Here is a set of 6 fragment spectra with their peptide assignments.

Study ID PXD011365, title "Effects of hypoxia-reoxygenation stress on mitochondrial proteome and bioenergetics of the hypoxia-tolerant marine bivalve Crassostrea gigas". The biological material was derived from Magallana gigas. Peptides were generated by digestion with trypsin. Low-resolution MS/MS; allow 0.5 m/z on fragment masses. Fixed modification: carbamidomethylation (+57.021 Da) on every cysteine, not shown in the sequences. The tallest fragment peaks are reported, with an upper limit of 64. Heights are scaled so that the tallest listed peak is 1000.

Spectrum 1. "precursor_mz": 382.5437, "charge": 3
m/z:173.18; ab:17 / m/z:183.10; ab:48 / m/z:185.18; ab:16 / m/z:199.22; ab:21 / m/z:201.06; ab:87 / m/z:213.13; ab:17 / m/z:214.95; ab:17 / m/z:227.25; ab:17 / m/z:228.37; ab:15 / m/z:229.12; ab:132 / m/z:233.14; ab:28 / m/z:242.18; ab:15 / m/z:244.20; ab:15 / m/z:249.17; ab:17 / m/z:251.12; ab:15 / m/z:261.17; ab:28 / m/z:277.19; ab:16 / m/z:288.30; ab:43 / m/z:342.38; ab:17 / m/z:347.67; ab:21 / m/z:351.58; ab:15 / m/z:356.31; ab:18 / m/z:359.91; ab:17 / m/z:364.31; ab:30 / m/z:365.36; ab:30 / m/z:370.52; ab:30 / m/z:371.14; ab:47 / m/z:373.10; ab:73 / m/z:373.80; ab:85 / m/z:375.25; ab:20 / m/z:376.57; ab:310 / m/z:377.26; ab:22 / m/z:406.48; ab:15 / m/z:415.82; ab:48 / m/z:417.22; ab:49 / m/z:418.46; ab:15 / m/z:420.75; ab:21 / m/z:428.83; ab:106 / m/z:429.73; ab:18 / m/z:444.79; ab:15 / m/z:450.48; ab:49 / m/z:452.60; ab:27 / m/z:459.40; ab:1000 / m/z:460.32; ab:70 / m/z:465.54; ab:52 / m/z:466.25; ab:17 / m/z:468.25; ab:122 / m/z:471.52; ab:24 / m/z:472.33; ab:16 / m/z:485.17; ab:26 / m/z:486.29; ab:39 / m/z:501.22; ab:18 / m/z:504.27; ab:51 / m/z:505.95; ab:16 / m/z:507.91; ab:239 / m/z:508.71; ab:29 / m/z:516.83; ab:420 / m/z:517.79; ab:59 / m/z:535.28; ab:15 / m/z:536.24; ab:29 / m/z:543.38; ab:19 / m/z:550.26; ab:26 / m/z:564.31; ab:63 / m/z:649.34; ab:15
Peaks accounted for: y_3 +EIR (417.22), y_7^2 (415.82), y_8^2 +S (459.40), y_9^2 +D (516.83), b_2 +LD (229.12), b_4 +SG (373.10), b_7^2 +KDL (365.36), b_9^2 +EI (486.29), y_9-18^2 (507.91), a_2 (201.06), p-18^3 (376.57)
Hits:
1. LDSGKDLEIR	99%
Intensity explained: 60%; Order not fixed by the main ion series: K5-L7, E8-I9

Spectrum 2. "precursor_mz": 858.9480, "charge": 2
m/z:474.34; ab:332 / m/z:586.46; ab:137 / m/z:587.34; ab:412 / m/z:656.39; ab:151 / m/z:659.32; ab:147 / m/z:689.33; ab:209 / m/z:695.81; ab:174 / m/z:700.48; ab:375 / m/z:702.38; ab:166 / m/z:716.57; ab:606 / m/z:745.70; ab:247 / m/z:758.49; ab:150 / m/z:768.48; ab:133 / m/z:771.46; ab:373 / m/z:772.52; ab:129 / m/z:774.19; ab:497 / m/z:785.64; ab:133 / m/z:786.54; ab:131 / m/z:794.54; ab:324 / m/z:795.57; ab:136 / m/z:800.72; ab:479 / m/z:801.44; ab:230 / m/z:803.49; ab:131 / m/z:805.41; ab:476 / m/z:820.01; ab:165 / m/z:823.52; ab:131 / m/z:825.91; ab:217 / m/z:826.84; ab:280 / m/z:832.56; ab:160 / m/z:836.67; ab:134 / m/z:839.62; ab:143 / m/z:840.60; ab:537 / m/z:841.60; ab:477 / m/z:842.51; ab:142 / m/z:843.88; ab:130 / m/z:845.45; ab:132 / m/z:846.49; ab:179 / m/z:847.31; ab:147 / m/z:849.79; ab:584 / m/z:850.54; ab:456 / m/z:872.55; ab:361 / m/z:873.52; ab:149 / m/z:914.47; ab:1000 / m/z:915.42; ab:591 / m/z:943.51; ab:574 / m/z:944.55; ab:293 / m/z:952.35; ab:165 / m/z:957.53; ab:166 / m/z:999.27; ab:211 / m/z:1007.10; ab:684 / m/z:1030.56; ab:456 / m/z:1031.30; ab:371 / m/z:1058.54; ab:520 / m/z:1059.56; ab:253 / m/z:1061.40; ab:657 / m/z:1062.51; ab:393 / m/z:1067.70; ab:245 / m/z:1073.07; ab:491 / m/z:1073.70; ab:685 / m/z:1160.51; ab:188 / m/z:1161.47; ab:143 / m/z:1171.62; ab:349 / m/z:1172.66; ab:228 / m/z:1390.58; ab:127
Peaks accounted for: y_4 (474.34), y_5 +L (587.34), y_6 +I (700.48), y_7 +A (771.46), y_8 +T (872.55), y_9 +A (943.51), y_10 +D (1058.54), y_11 +L (1171.62), y_11^2 (586.46), y_13^2 +ME (716.57), y_15^2 +VD (823.52), b_6 (659.32), b_8 +DA (845.45), b_7 or y_14^2 (774.19), p-18^2 (849.79), y_7 isotope (772.52), y_8 isotope (873.52), y_9 isotope (944.55), y_10 isotope (1059.56), y_11 isotope (1172.66)
Hits:
1. AVDMELDATAILGNKR	99%
Intensity explained: 34%; Order not fixed by the main ion series: V2-D3, M4-E5, G13-R16

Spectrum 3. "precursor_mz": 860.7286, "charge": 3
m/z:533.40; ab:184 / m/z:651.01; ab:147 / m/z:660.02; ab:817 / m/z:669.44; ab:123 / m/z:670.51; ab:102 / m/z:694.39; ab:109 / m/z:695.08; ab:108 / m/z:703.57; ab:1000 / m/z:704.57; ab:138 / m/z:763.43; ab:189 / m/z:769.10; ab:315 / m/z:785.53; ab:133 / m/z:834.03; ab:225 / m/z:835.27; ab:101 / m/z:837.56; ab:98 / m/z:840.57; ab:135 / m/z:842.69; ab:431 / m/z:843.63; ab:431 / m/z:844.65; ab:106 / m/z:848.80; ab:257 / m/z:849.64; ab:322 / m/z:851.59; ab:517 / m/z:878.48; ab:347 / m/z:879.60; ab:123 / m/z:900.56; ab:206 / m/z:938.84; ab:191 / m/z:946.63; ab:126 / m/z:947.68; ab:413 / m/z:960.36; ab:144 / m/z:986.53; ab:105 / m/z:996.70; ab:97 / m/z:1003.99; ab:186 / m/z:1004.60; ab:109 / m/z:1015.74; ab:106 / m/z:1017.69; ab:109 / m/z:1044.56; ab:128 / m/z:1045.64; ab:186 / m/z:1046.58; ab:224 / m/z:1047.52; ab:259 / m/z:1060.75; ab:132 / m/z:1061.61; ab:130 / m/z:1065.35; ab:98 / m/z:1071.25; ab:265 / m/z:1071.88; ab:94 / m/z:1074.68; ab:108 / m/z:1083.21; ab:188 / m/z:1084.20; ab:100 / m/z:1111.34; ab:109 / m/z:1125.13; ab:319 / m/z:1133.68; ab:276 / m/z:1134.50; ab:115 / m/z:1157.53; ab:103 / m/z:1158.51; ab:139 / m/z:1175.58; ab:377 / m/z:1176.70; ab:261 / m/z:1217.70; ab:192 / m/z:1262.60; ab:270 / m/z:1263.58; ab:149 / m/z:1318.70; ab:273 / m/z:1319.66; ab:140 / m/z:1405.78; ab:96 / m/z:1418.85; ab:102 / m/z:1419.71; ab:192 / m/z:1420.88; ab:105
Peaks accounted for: y_4 (533.40), y_6 +TE (763.43), y_7 +D (878.48), y_11 (1318.70), y_11^2 (660.02), y_12 +S (1405.78), y_12^2 (703.57), y_13^2 +M (769.10), y_16^2 +GNW (947.68), y_17^2 +L (1003.99), y_19^2 +GT (1083.21), y_20^2 +T (1133.68), b_10 (1044.56), b_11 +M (1175.58), b_12 +S (1262.60), b_7-18 (669.44), b_17-18^2 (900.56), y_7 isotope (879.60), b_11 isotope (1176.70), b_12 isotope (1263.58), y_11 isotope (1319.66)
Hits:
1. NSITGTLGNWMSPDDLDTELNMR	90%
Intensity explained: 45%; Order not fixed by the main ion series: N1-I3, G5-T6, G8-W10, P13-L16, T18-E19, L20-R23

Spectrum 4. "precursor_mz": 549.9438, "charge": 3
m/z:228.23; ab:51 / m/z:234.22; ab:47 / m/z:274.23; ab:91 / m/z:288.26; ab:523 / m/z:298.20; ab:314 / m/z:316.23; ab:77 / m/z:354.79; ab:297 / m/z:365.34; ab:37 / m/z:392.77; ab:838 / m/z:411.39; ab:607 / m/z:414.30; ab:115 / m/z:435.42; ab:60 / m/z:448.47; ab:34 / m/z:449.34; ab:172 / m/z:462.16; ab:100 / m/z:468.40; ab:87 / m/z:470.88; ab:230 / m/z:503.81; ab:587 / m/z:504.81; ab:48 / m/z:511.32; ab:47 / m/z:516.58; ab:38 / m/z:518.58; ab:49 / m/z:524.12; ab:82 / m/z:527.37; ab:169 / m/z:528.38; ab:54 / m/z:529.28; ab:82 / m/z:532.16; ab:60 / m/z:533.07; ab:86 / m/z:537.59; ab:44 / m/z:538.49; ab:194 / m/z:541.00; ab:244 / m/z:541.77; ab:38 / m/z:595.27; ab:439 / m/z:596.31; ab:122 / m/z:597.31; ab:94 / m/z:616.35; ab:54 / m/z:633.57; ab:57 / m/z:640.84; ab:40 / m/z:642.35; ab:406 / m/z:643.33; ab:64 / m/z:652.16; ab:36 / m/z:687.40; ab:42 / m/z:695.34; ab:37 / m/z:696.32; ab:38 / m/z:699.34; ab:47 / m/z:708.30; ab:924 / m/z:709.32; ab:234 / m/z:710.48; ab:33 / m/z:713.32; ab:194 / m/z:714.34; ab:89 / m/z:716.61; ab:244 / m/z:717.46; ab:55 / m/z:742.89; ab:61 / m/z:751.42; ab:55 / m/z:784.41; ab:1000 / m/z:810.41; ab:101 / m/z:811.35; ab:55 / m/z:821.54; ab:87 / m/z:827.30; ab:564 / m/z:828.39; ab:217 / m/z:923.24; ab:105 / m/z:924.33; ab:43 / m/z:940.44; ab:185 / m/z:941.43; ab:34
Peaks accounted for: y_2 +SK (234.22), y_6 (713.32), y_7 +N (827.30), y_7^2 (414.30), y_8 +L (940.44), y_8^2 (470.88), y_9^2 +I (527.37), b_5 (524.12), b_6 +A (595.27), b_6^2 (298.20), b_7^2 +I (354.79), b_8 +L (821.54), b_8^2 (411.39), b_9^2 +N (468.40), b_10^2 +A (503.81), b_14^2 (751.42), y_6-18 (695.34), y_6-17 (696.32), y_5 or b_12^2 (642.35), b_7 or b_13^2 (708.30), b_6 isotope (596.31), y_6 isotope (714.34), y_7 isotope (828.39), y_8 isotope (941.43)
Hits:
1. HASEVAILNANYMSK	99%
Intensity explained: 53%; Order not fixed by the main ion series: H1-V5, N11-M13

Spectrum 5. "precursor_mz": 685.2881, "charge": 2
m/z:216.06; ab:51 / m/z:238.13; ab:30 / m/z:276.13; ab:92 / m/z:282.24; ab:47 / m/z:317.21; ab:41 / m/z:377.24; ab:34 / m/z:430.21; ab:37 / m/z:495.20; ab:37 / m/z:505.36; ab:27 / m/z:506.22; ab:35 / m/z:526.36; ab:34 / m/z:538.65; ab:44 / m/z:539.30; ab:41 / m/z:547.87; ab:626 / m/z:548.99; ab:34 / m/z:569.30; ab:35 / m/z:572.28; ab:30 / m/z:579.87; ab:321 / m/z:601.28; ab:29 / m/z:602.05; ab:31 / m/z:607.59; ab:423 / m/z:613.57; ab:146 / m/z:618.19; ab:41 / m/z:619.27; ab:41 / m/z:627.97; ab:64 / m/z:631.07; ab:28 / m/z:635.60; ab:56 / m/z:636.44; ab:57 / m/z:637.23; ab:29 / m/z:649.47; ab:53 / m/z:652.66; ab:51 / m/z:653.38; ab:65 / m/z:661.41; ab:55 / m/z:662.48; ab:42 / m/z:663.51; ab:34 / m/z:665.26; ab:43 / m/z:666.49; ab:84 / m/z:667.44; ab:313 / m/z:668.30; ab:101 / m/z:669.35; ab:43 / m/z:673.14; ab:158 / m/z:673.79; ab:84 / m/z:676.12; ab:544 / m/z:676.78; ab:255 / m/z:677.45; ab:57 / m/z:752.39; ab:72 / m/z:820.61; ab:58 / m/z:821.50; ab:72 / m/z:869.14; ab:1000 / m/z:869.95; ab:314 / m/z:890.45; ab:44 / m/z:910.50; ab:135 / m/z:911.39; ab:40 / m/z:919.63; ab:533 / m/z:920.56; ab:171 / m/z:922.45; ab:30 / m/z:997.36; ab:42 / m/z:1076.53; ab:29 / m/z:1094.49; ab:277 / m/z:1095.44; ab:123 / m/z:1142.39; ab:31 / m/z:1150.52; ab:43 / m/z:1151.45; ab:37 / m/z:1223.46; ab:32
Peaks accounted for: y_3 +GIK (317.21), y_5 +ST (505.36), y_6 +C (665.26), y_7 +S (752.39), y_9 +GT (910.50), y_10 +S (997.36), y_11 +P (1094.49), y_11^2 (547.87), b_2 +CD (276.13), b_6 (618.19), b_12 (1223.46), y_11-18 (1076.53), p-18^2 (676.12), y_9 isotope (911.39), y_11 isotope (1095.44)
Hits:
1. CDPSGTSCSTGIK	99%
Intensity explained: 28%; Order not fixed by the main ion series: C1-D2, G5-T6, S9-T10, G11-I12

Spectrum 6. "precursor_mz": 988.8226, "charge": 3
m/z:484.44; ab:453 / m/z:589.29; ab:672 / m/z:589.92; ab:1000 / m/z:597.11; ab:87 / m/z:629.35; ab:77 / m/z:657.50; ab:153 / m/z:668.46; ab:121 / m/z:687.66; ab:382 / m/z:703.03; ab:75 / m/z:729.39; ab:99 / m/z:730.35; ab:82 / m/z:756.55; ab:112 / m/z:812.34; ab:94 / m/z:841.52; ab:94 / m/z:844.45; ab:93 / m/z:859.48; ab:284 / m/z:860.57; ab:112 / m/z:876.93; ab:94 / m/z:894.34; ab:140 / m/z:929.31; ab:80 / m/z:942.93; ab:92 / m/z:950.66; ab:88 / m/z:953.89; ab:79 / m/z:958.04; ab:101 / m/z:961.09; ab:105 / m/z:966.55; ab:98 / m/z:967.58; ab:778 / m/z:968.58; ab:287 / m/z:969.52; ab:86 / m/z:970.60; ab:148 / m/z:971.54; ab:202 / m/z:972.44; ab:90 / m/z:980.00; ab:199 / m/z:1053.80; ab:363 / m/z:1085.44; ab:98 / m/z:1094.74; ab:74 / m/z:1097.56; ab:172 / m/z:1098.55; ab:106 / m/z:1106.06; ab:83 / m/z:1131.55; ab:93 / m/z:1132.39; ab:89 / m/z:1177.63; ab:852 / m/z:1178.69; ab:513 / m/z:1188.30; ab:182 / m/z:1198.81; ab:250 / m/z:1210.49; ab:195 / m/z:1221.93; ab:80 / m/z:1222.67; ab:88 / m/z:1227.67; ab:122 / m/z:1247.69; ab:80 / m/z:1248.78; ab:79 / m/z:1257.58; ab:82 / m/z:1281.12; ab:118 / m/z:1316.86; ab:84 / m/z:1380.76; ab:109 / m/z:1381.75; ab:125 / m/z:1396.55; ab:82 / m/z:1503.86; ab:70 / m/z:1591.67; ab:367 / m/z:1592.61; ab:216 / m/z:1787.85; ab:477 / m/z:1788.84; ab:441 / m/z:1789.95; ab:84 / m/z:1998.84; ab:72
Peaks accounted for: y_6 (657.50), y_7 +V (756.55), y_9 +PN (967.58), y_9^2 (484.44), y_11 +PL (1177.63), y_11^2 (589.29), y_13^2 +PV (687.66), y_19^2 (1053.80), y_21^2 +GV (1131.55), y_22^2 +L (1188.30), b_8 (859.48), b_14 (1591.67), b_16 +PV (1787.85), b_16^2 (894.34), b_17^2 +P (942.93), y_9-17 (950.66), y_18-18^2 (980.00), b_8-18 (841.52), b_9-18 (970.60), b_10-18 (1085.44), b_8 isotope (860.57), y_9 isotope (968.58), y_11 isotope (1178.69), b_14 isotope (1592.61), b_16 isotope (1788.84)
Hits:
1. TMLEDLGVEDDDEEPVPLPNVNAAILR	90%
Intensity explained: 61%; Order not fixed by the main ion series: T1-D5, G7-V8, E9-E14, P15-V16, P19-N20, N22-R27